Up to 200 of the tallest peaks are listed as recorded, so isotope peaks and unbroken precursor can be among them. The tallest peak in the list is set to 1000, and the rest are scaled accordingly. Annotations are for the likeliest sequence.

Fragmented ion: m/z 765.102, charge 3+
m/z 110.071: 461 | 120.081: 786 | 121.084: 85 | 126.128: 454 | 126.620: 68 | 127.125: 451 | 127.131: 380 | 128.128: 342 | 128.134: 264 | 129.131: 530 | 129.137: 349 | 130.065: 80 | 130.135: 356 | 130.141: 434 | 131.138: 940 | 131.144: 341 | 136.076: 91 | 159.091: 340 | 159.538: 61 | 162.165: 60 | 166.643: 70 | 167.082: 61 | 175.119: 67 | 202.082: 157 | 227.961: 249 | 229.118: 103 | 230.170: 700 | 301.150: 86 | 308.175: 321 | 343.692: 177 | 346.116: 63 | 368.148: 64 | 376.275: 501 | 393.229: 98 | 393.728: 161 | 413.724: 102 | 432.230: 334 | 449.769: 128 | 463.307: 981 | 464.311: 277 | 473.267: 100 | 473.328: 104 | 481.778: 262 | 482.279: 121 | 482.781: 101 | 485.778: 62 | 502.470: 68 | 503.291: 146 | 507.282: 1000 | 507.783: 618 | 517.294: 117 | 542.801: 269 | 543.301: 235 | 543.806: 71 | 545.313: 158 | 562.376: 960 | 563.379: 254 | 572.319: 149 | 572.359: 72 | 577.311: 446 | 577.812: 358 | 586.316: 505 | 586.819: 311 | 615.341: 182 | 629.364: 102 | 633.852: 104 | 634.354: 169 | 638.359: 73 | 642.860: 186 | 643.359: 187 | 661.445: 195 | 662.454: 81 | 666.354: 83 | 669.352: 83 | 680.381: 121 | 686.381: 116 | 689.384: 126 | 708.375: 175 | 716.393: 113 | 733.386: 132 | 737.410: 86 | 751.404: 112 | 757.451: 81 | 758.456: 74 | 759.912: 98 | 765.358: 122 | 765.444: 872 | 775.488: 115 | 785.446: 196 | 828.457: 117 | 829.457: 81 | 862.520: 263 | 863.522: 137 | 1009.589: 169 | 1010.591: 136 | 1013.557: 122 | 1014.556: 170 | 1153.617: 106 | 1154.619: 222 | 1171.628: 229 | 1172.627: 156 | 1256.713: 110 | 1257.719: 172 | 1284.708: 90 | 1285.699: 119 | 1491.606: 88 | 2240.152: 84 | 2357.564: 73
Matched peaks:
376.275,y1 +K[TMT6plex]
463.307,y2 +S
562.376,y3 +V
661.445,y4 +V
775.488,y5 +N
862.520,y6 +S
1009.589,y7 +F
615.341,b3 +[TMT6plex]-RND
308.175,b3++
686.381,b4 +A
343.692,b4++
785.446,b5 +V
393.229,b5++
449.769,b6++ +I
1013.557,b7 +D
507.282,b7++
542.801,b8++ +A
1171.628,b9 +S
586.316,b9++
1284.708,b10 +L
642.860,b10++
716.393,b11++ +F
759.912,b12++ +S
689.384,y11-H2O++
669.352,b4-NH3
1153.617,b9-H2O
577.311,b9-H2O++
633.852,b10-H2O++
757.451,a5
1256.713,a10
202.082,int. SN
229.118,int. ID
301.150,int. SNV
120.081,immonium F
230.170,tag ion
126.128,tag reporter
127.125,tag reporter
127.131,tag reporter
128.128,tag reporter
128.134,tag reporter
129.131,tag reporter
129.137,tag reporter
130.135,tag reporter
130.141,tag reporter
131.138,tag reporter
131.144,tag reporter
121.084,immonium F M+1
464.311,y2 M+1
507.783,b7++ M+1
543.301,b8++ M+1
543.806,b8++ M+2
563.379,y3 M+1
577.812,b9-H2O++ M+1
586.819,b9++ M+1
643.359,b10++ M+1
662.454,y4 M+1
758.456,a5 M+1
863.522,y6 M+1
1010.591,y7 M+1
1172.627,b9 M+1
Proposed sequence: [TMT6plex]-RNDAVIDASLFSNVVSK[TMT6plex]
Confidence in the match: near certain, 99%
Modified residues: a TMT 6/10/11-plex tag on the N-terminus and a TMT 6/10/11-plex tag on K17 | Formula: C95[13C]8H171N25[15N]2O31 | Calculated monoisotopic mass: 2292.2843 Da | Cleavages seen: 14 of 16 | Observed mass: 2292.284 Da

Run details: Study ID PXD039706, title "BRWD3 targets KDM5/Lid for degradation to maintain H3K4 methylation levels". Organism of origin: Drosophila melanogaster. The proteins had been digested by trypsin. Spectra were recorded on Orbitrap Fusion using HCD fragmentation.